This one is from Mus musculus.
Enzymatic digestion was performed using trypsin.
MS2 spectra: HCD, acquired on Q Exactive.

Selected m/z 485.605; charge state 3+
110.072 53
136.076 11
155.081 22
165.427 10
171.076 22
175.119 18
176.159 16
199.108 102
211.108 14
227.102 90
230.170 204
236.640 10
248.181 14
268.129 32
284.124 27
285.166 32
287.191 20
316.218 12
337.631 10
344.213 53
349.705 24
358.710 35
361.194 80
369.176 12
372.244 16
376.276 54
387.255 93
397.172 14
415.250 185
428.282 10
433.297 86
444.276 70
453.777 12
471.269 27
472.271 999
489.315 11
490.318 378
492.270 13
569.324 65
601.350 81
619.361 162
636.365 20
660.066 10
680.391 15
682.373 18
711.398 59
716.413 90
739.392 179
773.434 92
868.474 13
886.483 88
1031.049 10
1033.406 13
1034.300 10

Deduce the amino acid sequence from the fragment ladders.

The precursor sits at m/z 485.605 with charge 3+, so the neutral mass is 1453.793 Da.

The y ladder begins at 19.018 (water plus a proton) and is read from the C-terminus:
y1 376.276: +357.258 = K(+229.16)
y2 433.297: +57.021 = G
y3 490.318: +57.021 = G
y4 619.361: +129.043 = E
y5 716.413: +97.052 = P
y6 773.434: +57.021 = G
y7 886.483: +113.049 = P(+15.99)
Step from the final y ion to the whole peptide (MH+): 568.32 = an unassigned stretch

b series from the N-terminal end, starting value H+ (1.007):
b1 287.191: +286.184 = G with the terminal +229.16
b2 344.213: +57.022 = G
b3 415.250: +71.037 = A
b4 472.271: +57.021 = G
b5 569.324: +97.053 = P
b6 682.373: +113.049 = P(+15.99)
b7 739.392: +57.019 = G

Spectrum assigned to [+229.1629]-GGAGPP[+15.9949]GPEGGK[+229.1629] (calc. 1453.793 Da).

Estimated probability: 90%
Fragment matches: [(472.271, "b4"), (490.318, "y3"), (230.170, "tag ion"), (415.250, "b3"), (739.392, "b7"), (619.361, "y4"), (199.108, "int. PE-28"), (387.255, "a3"), (773.434, "y6"), (716.413, "y5"), (227.102, "int. PE"), (886.483, "y7"), (433.297, "y2"), (601.350, "y4-18"), (444.276, "a4"), (569.324, "b5"), (711.398, "a7"), (376.276, "y1"), (344.213, "b2"), (358.710, "y5^2"), (268.129, "int. GPP[+15.9949]"), (284.124, "int. GPE"), (349.705, "y5-18^2"), (171.076, "int. P[+15.9949]G"), (155.081, "int. GP"), (287.191, "b1"), (682.373, "b6"), (397.172, "int. P[+15.9949]GPE"), (211.108, "int. PP[+15.9949]"), (868.474, "y7-18"), (492.270, "y8^2"), (316.218, "a2")]